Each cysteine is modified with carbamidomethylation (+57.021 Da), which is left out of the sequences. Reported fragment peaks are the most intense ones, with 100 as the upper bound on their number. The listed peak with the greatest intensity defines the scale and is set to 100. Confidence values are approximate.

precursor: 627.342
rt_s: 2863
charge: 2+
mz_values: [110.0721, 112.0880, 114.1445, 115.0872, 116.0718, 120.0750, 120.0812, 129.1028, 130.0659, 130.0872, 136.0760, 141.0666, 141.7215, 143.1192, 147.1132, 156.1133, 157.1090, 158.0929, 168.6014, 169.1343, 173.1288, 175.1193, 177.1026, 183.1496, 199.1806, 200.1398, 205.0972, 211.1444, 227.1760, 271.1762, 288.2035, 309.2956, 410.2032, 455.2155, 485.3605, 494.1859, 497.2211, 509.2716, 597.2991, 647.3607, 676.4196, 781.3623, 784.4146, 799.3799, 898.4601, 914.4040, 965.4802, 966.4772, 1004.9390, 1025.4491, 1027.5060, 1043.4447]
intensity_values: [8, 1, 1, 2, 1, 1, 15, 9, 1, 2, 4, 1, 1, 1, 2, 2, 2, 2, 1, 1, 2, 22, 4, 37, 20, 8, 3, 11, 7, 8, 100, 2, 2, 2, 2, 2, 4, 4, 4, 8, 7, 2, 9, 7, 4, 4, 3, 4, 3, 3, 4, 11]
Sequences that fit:
  ILQ[Deamidated]NHMLDLR: 0.85
Modified residues: deamidation on Q3
Bonds covered: 6 of 9
Source protein: Glucokinase regulatory protein (GCKR, Q14397)
Protein positions: 500-509
Observed mass: 1252.669 Da
Interpreted peaks: 110.0721 imm. H | 112.0880 imm. R-NH3 | 157.1090 y1-H2O | 158.0929 y1-NH3 | 175.1193 y1 | 199.1806 a2 | 227.1760 b2 | 271.1762 y2-NH3 | 288.2035 y2 | 497.2211 internal-HMLD | 647.3607 y5 | 784.4146 y6 | 898.4601 y7 | 966.4772 b8 | 1027.5060 y8

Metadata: Material from Homo sapiens was analysed. The peptides come from proteins digested with trypsin. Fragmentation was done with HCD.